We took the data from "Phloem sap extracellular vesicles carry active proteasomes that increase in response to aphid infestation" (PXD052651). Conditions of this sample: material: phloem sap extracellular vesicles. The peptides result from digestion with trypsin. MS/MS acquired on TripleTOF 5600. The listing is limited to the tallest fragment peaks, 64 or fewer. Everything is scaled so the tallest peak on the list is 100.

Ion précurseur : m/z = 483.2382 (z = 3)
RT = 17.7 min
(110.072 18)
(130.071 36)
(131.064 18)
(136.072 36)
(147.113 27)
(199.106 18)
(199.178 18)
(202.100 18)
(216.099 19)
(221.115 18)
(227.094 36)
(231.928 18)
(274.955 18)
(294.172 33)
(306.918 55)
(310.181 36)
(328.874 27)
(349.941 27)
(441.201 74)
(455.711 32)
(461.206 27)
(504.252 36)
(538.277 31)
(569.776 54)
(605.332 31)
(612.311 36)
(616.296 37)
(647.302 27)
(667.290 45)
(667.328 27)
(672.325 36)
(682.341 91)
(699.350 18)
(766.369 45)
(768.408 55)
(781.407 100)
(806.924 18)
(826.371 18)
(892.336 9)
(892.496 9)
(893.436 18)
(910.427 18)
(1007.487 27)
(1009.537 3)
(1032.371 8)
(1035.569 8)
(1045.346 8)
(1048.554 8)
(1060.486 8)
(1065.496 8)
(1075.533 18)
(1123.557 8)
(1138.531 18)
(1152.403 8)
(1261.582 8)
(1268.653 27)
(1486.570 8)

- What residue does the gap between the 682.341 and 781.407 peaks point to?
  Delta = 99.066; match: valine (V) (residue mass 99.068).

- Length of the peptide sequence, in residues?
  Residue count: 12.

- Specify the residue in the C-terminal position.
  Lysine (K).

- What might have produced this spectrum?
  RHM[Oxidation]PEVGSVEYK, almost certain

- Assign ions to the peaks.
  110.072 -> imm H | 147.113 -> y1 | 294.172 -> b2 | 310.181 -> y2 | 441.201 -> b3 | 455.711 -> b8²⁺ | 504.252 -> y9²⁺ | 538.277 -> y4 | 569.776 -> b10²⁺ | 667.290 -> b5 | 682.341 -> y6 | 766.369 -> b6 | 781.407 -> y7 | 893.436 -> y8-NH3 | 910.427 -> b8 | 1007.487 -> y9 | 1138.531 -> b10